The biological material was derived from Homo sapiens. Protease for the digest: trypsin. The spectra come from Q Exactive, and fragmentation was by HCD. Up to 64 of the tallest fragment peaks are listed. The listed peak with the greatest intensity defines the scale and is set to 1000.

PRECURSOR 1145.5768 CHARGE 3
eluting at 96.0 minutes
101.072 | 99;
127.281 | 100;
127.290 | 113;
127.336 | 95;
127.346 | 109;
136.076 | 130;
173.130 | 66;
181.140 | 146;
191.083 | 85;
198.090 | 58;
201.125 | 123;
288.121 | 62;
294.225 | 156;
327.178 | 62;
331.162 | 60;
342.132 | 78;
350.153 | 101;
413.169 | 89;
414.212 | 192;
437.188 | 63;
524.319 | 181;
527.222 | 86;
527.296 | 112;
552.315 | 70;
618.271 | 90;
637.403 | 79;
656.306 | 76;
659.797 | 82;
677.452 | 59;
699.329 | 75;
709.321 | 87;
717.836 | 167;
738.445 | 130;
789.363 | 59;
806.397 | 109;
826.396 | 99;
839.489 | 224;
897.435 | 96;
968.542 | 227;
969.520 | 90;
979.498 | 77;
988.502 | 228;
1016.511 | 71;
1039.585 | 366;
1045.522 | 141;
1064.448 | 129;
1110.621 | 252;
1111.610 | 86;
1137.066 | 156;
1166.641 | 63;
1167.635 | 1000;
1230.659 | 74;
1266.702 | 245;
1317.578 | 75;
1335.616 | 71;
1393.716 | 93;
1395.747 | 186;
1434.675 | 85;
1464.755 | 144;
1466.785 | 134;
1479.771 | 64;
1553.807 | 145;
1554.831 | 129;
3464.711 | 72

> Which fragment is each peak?
y1 +R(+6.02) at 181.140; y2 +L at 294.225; y4 +TE at 524.319; y5 +L at 637.403; y6 +T at 738.445; y7 +T at 839.489; y8 +E at 968.542; y9 +A at 1039.585; y10 +A at 1110.621; y11 +G at 1167.635; y12 +V at 1266.702; y13 +E at 1395.747; y14 +A at 1466.785; y15 +S at 1553.807; b2 +YW at 350.153; b3 +S at 437.188; b6 +QQI at 806.397; b6-NH3 at 789.363; b11-H2O at 1335.616; b12-H2O at 1434.675; int(TV-CO) at 173.130; int(TV) at 201.125; int(SAE) at 288.121; int(TTQ) at 331.162; immonium Q at 101.072; immonium Y at 136.076

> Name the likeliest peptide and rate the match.
YWSQQIEESTTVVTTQSAEVGAAETTLTELR(+6.02) (confidence 99%)

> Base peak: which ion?
The m/z 1167.635 peak is y11, meaning the last 11 residues (GAAETTLTELR), charge 1+.

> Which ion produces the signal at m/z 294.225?
m/z 294.225 is labelled y2, which refers to the last 2 residues (LR), charge 1+.